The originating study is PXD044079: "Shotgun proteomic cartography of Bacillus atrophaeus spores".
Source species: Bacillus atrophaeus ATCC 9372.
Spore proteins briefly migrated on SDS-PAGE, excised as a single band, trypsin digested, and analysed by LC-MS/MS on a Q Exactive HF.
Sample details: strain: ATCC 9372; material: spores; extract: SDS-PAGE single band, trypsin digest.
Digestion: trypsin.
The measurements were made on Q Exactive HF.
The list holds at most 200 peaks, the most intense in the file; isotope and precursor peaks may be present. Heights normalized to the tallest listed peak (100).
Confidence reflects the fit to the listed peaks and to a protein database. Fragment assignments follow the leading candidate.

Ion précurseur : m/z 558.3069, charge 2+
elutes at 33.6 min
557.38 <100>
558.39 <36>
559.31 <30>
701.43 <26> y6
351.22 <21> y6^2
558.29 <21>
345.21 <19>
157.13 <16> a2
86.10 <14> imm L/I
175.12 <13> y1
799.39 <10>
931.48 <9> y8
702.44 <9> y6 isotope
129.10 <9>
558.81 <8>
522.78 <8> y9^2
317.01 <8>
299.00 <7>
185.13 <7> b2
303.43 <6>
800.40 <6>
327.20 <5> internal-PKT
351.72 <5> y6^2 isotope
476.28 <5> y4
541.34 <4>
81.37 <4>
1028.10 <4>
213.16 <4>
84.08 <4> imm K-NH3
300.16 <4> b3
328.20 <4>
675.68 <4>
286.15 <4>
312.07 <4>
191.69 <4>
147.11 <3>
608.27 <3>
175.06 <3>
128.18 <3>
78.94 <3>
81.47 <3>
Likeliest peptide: ALDDPKTSIR
Confidence in the match: almost certain
Chemical formula: C47H82N14O17; Precursor error: +0.9 ppm; Matched intensity: 31%; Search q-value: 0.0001; Protein's organism: Bacillus atrophaeus; Neutral mass: 1114.599 Da; Order not shown by the fragments: P5-K6, T7-I9